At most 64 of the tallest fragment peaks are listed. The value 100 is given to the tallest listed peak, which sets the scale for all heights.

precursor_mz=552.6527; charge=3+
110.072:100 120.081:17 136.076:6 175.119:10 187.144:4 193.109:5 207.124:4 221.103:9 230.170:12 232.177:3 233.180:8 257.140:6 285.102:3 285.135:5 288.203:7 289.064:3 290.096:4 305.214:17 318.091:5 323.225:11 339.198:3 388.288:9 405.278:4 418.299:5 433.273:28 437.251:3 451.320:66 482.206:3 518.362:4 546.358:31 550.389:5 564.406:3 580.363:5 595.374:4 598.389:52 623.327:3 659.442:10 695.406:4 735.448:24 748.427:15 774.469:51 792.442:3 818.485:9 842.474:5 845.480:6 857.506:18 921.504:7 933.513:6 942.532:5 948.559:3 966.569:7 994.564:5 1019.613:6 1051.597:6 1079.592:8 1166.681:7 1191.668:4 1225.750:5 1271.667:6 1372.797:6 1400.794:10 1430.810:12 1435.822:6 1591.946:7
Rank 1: [TMTpro]-QLLDM[Oxidation]HFK[TMTpro] 0.99
PTMs: a TMTpro tag on the N-terminus, oxidation on M5 and a TMTpro tag on K8; Precursor error: +0.0 ppm; Bonds covered: 7 of 7; Source protein: Transcriptional repressor CTCF (CTCF, A0A9F2R383); Organism: Python bivittatus; Neutral mass: 1654.936 Da; Stretches of unproven order: none
Fragment assignments: immonium H (110.072), immonium F (120.081), internal HF-CO (257.140), internal M[Oxidation]H (285.102), internal HF (285.135), cleaved tag (305.214), a1 (405.278), b1 (433.273), y1 (451.320), a2 (518.362), b2 (546.358), y2 (598.389), b3 (659.442), y3 (735.448), b4 (774.469), y4-CH4SO (818.485), b5-CH4SO (857.506), b5 (921.504), y5-CH4SO (933.513), b6-CH4SO (994.564)

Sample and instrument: The sample is from Python bivittatus. The sample: material: heart ventricle tissue; mixed: pooled feeding timepoints (TMT multiplex). Proteolytic enzyme: trypsin. For these measurements the instrument was Q Exactive HF-X. Processing: isotope clusters collapsed and converted to charge 1; other peaks left as measured.